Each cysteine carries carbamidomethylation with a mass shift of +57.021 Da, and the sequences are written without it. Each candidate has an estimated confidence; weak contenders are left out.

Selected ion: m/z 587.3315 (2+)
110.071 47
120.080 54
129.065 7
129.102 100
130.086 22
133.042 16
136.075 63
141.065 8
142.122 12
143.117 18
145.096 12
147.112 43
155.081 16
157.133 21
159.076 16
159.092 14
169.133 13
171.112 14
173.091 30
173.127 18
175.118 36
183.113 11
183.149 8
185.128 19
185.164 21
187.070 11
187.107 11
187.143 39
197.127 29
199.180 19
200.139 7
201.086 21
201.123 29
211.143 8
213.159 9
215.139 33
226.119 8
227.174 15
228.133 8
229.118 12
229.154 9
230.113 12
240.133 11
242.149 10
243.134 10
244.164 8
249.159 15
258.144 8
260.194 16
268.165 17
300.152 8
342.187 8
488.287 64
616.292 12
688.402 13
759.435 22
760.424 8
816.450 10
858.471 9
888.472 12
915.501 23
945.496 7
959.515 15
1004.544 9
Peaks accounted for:
- 129.102: y1-H2O
- 130.086: y1-NH3
- 147.112: y1
- 187.143: a2
- 197.127: b2-H2O
- 215.139: b2
- 260.194: y2
- 268.165: b3-H2O
- 488.287: y4
- 688.402: y6
- 759.435: y7
- 888.472: y8
- 959.515: y9
Possible sequences:
- LTAEATVPMIK [99%]
Mods: none; Chemical formula: C52H92N12O16S; Calculated monoisotopic mass: 1172.6475 Da; Precursor error: +0.8 ppm; Matched intensity: 34%; Residues the ladder does not order: L1-T2, T6-V7, P8-M9

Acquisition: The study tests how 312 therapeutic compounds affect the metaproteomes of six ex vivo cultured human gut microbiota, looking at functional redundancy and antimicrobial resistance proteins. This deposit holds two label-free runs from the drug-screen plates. Sample details: organism: human gut metagenome; material: feces (ex vivo cultured gut microbiota). Proteins were digested with trypsin. Tandem mass spectra were obtained on Orbitrap Exploris 480 by means of HCD fragmentation.